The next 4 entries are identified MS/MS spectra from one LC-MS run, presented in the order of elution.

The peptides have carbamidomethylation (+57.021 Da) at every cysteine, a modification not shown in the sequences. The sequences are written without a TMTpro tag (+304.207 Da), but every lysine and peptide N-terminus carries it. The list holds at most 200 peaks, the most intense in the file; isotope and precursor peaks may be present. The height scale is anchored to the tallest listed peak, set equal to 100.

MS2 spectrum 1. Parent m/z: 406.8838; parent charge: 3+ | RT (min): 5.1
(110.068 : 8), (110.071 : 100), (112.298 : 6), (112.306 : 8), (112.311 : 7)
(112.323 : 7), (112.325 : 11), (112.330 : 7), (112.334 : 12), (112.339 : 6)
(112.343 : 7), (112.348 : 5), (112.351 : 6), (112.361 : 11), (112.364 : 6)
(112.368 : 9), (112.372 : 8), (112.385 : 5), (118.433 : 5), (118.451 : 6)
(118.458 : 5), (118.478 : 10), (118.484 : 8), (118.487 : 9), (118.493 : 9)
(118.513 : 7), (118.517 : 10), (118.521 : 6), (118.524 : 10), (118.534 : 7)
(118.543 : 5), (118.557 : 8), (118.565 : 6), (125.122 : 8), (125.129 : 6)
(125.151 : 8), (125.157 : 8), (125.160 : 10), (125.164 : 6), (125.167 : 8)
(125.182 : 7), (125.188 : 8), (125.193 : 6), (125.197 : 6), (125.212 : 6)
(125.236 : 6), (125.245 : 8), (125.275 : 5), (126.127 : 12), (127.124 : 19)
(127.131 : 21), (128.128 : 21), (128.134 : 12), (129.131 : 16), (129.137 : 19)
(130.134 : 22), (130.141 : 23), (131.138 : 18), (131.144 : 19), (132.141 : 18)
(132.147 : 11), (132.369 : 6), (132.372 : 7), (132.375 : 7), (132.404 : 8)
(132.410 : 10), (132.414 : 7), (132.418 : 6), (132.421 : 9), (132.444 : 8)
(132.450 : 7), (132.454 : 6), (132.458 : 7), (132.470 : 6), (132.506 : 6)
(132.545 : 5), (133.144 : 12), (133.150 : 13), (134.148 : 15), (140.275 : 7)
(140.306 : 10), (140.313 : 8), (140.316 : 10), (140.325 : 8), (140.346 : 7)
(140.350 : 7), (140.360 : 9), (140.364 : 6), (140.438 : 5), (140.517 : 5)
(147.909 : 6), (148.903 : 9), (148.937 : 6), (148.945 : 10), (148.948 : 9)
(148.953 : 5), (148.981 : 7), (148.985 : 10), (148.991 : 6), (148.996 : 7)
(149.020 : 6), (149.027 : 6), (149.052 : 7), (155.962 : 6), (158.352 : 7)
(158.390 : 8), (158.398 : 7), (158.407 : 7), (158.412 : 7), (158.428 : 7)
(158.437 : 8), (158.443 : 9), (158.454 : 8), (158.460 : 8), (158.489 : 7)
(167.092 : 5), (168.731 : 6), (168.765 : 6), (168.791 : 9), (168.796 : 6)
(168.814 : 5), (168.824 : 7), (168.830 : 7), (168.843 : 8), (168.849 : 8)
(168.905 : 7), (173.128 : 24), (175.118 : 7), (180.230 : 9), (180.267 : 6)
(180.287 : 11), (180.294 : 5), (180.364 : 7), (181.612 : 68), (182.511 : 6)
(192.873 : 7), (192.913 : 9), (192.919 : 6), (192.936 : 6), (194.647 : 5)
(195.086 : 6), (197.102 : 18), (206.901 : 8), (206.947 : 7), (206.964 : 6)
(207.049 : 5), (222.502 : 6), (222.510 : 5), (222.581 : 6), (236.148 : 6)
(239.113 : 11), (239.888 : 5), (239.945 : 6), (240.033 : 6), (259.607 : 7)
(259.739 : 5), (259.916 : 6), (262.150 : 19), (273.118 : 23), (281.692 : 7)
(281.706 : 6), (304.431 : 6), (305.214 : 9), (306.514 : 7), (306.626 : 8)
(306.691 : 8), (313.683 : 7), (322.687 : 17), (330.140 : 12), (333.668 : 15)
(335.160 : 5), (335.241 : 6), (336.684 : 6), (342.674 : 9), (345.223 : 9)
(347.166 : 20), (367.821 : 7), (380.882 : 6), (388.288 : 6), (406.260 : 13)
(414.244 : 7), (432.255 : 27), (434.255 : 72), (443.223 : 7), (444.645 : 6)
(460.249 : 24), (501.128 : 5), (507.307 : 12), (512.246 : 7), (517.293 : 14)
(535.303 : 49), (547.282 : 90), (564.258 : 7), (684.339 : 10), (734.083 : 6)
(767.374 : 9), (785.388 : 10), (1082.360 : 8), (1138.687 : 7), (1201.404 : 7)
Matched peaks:
- 347.166: y3
- 460.249: y4
- 547.282: y5
- 684.339: y6
- 342.674: y6(2+)
- 785.388: y7
- 434.255: b1
- 535.303: b2
- 336.684: b3(2+)
- 273.118: y2-NH3
- 330.140: y3-NH3
- 443.223: y4-NH3
- 333.668: y6-H2O(2+)
- 767.374: y7-H2O
- 517.293: b2-H2O
- 507.307: a2
- 414.244: internal SIGR
- 110.071: H immonium
- 305.214: tag ion
- 126.127: reporter
- 127.124: reporter
- 127.131: reporter
- 128.128: reporter
- 128.134: reporter
- 129.131: reporter
- 129.137: reporter
- 130.134: reporter
- 130.141: reporter
- 131.138: reporter
- 131.144: reporter
- 132.141: reporter
- 132.147: reporter
- 133.144: reporter
- 133.150: reporter
- 134.148: reporter
Plausible peptides:
- ETHSIGRD (99%)
PTMs: only the fixed ones; Precursor mass error: -2.4 ppm; Protein: Ester hydrolase C11orf54 (C11orf54, Q9H0W9); Position in protein: 308-315

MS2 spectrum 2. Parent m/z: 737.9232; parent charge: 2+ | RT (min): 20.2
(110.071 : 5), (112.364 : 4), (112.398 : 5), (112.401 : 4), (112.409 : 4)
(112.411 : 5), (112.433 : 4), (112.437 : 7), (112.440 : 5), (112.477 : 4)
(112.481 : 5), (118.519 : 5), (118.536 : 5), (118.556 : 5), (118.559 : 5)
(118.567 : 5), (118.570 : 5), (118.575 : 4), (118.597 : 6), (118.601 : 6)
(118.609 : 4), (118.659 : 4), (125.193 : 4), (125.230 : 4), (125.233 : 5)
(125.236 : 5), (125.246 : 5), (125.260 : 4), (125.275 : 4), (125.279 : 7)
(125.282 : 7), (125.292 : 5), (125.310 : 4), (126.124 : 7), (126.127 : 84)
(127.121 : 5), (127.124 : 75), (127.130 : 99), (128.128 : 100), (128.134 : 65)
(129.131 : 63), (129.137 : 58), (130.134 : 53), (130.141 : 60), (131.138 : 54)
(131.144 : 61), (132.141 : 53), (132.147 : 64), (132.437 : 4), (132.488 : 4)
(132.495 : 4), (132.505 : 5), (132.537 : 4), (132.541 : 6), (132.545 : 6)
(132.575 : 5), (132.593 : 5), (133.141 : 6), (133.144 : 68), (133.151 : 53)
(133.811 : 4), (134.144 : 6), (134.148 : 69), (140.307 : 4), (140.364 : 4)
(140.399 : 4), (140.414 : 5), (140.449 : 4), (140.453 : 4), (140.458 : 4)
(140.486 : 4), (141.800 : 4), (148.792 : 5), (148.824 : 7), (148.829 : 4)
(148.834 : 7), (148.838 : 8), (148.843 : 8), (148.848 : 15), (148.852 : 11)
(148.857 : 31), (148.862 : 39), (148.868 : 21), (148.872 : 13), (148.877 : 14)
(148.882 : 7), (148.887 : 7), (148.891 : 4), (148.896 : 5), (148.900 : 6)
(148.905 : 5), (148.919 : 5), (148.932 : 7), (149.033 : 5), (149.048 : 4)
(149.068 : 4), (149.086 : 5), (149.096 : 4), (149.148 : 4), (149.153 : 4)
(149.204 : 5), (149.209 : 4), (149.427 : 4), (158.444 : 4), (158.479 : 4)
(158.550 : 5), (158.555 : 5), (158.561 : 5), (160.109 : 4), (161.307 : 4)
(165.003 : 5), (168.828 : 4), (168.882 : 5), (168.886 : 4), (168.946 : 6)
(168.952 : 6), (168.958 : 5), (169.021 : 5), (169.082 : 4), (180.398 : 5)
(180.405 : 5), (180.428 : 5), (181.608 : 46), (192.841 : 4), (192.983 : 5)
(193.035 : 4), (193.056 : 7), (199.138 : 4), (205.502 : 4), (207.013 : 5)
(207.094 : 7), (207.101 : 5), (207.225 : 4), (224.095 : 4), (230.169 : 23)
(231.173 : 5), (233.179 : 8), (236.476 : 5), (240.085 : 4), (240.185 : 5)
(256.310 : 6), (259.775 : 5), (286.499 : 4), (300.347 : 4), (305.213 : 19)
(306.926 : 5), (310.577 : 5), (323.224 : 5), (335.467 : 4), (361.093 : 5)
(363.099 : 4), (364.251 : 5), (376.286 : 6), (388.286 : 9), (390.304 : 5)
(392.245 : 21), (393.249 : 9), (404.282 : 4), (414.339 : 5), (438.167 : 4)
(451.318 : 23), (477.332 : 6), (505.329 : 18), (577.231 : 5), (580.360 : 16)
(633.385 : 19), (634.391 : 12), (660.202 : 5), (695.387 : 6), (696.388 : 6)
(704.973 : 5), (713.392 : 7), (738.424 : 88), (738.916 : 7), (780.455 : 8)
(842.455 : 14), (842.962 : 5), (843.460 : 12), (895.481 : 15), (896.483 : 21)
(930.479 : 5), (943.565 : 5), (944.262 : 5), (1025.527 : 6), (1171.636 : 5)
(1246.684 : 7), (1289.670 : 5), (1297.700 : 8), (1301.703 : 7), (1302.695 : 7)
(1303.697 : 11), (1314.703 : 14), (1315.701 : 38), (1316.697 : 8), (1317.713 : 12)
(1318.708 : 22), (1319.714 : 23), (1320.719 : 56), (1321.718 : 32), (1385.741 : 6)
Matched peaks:
- 451.318: y1
- 580.360: y2
- 695.387: y3
- 842.455: y4
- 392.245: b1
- 505.329: b2
- 633.385: b3
- 780.455: b4
- 895.481: b5
- 364.251: a1
- 477.332: a2
- 305.213: tag ion
- 126.124: reporter
- 126.127: reporter
- 127.121: reporter
- 127.124: reporter
- 127.130: reporter
- 128.128: reporter
- 128.134: reporter
- 129.131: reporter
- 129.137: reporter
- 130.134: reporter
- 130.141: reporter
- 131.138: reporter
- 131.144: reporter
- 132.141: reporter
- 132.147: reporter
- 133.141: reporter
- 133.144: reporter
- 133.151: reporter
- 134.144: reporter
- 134.148: reporter
- 393.249: b1+i
- 634.391: b3+i
- 843.460: y4+i
Plausible peptides:
- SLQFDEK (90%)
PTMs: only the fixed ones; Precursor mass error: -0.4 ppm; Protein: RPA-interacting protein (RPAIN, Q86UA6); Position in protein: 115-121

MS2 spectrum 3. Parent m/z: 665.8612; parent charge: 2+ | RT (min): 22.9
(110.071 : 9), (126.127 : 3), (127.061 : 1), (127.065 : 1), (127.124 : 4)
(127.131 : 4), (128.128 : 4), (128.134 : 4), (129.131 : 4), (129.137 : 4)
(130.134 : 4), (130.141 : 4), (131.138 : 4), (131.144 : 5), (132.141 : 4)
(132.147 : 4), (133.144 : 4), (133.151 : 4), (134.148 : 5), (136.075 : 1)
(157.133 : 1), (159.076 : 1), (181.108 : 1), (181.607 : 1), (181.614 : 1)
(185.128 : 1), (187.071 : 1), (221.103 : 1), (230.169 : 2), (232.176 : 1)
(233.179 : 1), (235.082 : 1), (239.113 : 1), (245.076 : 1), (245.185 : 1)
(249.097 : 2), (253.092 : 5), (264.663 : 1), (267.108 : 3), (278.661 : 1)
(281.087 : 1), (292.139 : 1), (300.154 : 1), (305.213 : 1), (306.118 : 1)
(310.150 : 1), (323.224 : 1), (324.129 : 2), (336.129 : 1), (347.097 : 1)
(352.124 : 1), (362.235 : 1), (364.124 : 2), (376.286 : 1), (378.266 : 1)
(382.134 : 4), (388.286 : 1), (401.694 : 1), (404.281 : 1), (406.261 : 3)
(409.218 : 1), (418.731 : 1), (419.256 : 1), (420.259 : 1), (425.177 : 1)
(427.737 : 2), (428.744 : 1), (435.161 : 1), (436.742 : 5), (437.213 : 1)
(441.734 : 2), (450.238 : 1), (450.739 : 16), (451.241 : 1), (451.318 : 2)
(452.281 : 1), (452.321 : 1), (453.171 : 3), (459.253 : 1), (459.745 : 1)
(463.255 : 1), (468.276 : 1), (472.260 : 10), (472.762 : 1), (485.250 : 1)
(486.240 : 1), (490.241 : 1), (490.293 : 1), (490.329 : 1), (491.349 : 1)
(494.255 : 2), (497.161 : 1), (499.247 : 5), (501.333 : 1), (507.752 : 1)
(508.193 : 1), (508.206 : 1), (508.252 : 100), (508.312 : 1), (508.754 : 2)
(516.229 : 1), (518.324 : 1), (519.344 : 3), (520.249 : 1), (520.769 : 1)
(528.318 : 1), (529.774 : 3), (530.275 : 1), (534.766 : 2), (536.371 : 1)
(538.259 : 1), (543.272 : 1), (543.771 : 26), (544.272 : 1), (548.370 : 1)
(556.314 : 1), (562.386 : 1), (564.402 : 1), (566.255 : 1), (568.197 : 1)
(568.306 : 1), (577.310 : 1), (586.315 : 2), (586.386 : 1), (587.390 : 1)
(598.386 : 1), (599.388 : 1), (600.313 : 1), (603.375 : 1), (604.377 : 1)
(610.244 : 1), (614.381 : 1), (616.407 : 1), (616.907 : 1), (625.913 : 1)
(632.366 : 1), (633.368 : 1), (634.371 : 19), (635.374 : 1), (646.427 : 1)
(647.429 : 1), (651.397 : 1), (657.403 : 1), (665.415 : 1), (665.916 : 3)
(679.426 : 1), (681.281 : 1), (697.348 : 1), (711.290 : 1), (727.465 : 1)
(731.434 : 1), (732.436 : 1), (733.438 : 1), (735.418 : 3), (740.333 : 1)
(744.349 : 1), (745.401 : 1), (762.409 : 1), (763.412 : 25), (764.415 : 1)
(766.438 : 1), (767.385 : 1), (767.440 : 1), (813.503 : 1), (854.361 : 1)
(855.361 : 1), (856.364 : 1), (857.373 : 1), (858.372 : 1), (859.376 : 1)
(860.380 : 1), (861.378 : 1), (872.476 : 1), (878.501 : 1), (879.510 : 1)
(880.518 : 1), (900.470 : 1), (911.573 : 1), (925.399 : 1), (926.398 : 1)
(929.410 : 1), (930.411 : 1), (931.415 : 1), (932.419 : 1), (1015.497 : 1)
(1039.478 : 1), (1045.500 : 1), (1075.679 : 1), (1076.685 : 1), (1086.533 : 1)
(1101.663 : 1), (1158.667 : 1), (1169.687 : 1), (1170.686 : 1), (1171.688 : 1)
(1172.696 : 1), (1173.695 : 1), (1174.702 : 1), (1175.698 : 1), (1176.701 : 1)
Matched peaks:
- 245.185: y2
- 568.306: y5
- 697.348: y6
- 406.261: b1
- 519.344: b2
- 634.371: b3
- 763.412: b4
- 900.470: b5
- 450.739: b5(2+)
- 1015.497: b6
- 508.252: b6(2+)
- 1086.533: b7
- 543.771: b7(2+)
- 600.313: b8(2+)
- 501.333: b2-H2O
- 745.401: b4-H2O
- 441.734: b5-H2O(2+)
- 499.247: b6-H2O(2+)
- 534.766: b7-H2O(2+)
- 378.266: a1
- 491.349: a2
- 735.418: a4
- 872.476: a5
- 157.133: internal AI-CO
- 159.076: internal DA-CO
- 185.128: internal AI
- 187.071: internal DA
- 239.113: internal EH-CO
- 245.076: internal DE
- 249.097: internal EH-H2O
- 253.092: internal HD
- 267.108: internal EH
- 300.154: internal DAI
- 324.129: internal HDA
- 364.124: internal DEH-H2O
- 382.134: internal DEH
- 437.213: internal HDAI
- 453.171: internal EHDA
- 497.161: internal DEHD
- 110.071: H immonium
- 305.213: tag ion
- 126.127: reporter
- 127.124: reporter
- 127.131: reporter
- 128.128: reporter
- 128.134: reporter
- 129.131: reporter
- 129.137: reporter
- 130.134: reporter
- 130.141: reporter
- 131.138: reporter
- 131.144: reporter
- 132.141: reporter
- 132.147: reporter
- 133.144: reporter
- 133.151: reporter
- 134.148: reporter
- 451.241: b5(2+)+i
- 508.754: b6(2+)+i
- 544.272: b7(2+)+i
- 635.374: b3+i
- 764.415: b4+i
Plausible peptides:
- TIDEHDAII (99%)
PTMs: only the fixed ones; Precursor mass error: -1.7 ppm; Protein: Porimin (TMEM123, Q8N131); Position in protein: 200-208

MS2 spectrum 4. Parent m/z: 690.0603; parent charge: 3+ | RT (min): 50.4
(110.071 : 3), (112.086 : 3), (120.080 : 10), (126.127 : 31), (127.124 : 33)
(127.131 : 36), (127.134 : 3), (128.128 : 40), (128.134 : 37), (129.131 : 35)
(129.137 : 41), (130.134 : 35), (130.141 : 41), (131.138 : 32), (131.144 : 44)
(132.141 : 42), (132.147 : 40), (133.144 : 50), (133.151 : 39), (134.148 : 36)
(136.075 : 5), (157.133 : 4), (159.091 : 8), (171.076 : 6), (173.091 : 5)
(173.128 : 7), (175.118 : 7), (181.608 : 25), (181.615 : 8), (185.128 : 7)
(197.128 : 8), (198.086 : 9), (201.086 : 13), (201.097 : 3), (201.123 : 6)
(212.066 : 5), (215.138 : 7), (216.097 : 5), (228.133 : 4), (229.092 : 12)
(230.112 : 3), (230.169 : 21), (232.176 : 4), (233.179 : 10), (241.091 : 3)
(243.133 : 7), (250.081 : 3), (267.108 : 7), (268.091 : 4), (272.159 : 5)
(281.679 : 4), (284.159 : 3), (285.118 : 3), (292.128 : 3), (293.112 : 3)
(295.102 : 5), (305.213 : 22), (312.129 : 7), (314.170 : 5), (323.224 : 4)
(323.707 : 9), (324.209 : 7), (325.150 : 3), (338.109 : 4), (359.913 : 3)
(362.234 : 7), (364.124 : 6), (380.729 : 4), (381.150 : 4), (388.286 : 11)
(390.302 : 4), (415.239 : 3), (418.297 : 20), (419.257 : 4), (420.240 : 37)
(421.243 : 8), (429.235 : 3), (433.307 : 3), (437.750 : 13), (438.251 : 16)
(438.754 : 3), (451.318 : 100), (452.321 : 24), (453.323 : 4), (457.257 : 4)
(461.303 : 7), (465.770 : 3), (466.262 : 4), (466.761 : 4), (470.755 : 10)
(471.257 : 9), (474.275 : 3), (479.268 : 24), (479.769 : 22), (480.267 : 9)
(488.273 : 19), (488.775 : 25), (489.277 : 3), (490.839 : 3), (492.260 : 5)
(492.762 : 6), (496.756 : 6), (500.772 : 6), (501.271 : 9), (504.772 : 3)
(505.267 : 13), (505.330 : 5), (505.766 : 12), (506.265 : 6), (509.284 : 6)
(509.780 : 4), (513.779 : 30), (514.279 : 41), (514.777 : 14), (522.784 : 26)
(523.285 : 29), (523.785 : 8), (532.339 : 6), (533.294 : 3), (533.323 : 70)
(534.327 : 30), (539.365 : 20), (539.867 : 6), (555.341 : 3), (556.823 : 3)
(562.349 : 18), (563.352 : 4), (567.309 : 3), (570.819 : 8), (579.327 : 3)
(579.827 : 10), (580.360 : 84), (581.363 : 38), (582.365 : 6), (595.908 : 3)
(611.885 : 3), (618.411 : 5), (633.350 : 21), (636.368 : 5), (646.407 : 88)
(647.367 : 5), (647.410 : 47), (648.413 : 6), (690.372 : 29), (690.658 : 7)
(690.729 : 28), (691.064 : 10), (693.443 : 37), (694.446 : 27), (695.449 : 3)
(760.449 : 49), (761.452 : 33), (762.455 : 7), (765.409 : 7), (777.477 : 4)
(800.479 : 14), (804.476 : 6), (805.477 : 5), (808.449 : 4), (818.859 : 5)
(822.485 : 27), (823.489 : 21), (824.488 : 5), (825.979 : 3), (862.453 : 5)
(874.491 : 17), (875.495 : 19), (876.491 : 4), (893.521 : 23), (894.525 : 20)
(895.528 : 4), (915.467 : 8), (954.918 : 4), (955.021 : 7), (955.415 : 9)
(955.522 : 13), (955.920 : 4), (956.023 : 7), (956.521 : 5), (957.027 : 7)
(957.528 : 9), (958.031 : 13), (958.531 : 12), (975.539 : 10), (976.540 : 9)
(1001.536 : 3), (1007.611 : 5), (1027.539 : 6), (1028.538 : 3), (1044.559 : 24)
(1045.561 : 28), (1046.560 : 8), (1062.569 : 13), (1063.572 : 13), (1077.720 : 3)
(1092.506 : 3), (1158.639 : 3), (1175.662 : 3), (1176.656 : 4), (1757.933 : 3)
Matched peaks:
- 451.318: y1
- 580.360: y2
- 693.443: y3
- 822.485: y4
- 893.521: y5
- 420.240: b1
- 533.323: b2
- 646.407: b3
- 760.449: b4
- 874.491: b5
- 975.539: b6
- 1062.569: b7
- 1175.662: b8
- 433.307: y1-H2O
- 562.349: y2-H2O
- 281.679: y2-H2O(2+)
- 804.476: y4-H2O
- 1044.559: b7-H2O
- 505.330: a2
- 618.411: a3
- 157.133: internal LA-CO
- 173.091: internal AE-CO
- 173.128: internal SL-CO
- 185.128: internal LA
- 198.086: internal NT-H2O
- 201.086: internal AE
- 201.097: internal NN-CO
- 201.123: internal SL
- 215.138: internal EL-CO
- 216.097: internal NT
- 228.133: internal IN
- 229.092: internal NN
- 243.133: internal EL
- 272.159: internal SLA
- 314.170: internal LAE
- 305.213: tag ion
- 126.127: reporter
- 127.124: reporter
- 127.131: reporter
- 127.134: reporter
- 128.128: reporter
- 128.134: reporter
- 129.131: reporter
- 129.137: reporter
- 130.134: reporter
- 130.141: reporter
- 131.138: reporter
- 131.144: reporter
- 132.141: reporter
- 132.147: reporter
- 133.144: reporter
- 133.151: reporter
- 134.148: reporter
- 421.243: b1+i
- 452.321: y1+i
- 453.323: y1+2i
- 534.327: b2+i
- 563.352: y2-H2O+i
- 581.363: y2+i
- 582.365: y2+2i
- 647.410: b3+i
- 648.413: b3+2i
- 694.446: y3+i
- 695.449: y3+2i
- 761.452: b4+i
- 762.455: b4+2i
- 805.477: y4-H2O+i
- 823.489: y4+i
- 824.488: y4+2i
- 875.495: b5+i
- 876.491: b5+2i
- 894.525: y5+i
- 895.528: y5+2i
- 976.540: b6+i
- 1045.561: b7-H2O+i
- 1046.560: b7-H2O+2i
- 1063.572: b7+i
- 1176.656: b8+i
Plausible peptides:
- DIINNTSLAELEK (99%)
PTMs: only the fixed ones; Precursor mass error: -5.7 ppm; Protein: Poly(A)-specific ribonuclease PARN (PARN, O95453); Position in protein: 336-348

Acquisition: The sample was sourced from Homo sapiens. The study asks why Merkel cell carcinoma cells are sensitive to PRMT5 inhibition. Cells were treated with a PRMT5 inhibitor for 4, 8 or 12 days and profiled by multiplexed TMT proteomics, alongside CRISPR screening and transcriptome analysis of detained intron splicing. Conditions of this sample: material: Merkel cell carcinoma cells. enzyme=trypsin. Mass spectrometer: Orbitrap Eclipse. Fragmentation method: HCD.